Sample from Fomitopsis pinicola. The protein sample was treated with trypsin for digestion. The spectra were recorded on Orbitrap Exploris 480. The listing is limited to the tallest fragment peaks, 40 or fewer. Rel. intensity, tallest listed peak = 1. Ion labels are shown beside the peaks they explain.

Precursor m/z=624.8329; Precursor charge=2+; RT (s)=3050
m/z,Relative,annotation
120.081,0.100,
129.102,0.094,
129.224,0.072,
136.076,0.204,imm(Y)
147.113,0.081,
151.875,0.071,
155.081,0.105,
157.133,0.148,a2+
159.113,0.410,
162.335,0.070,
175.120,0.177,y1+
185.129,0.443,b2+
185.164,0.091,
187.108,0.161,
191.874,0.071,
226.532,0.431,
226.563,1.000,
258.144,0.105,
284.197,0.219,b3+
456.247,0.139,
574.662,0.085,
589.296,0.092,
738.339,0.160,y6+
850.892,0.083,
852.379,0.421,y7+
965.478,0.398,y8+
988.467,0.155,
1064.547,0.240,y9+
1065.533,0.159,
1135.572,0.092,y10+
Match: LAVLNDEGVYR
Match confidence: secure, 99%
Molecular formula: C55H89N15O18
Bonds covered: 6 of 10
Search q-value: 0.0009
Precursor neutral mass: 1247.651 Da
Stretches of unproven order: D6-Y10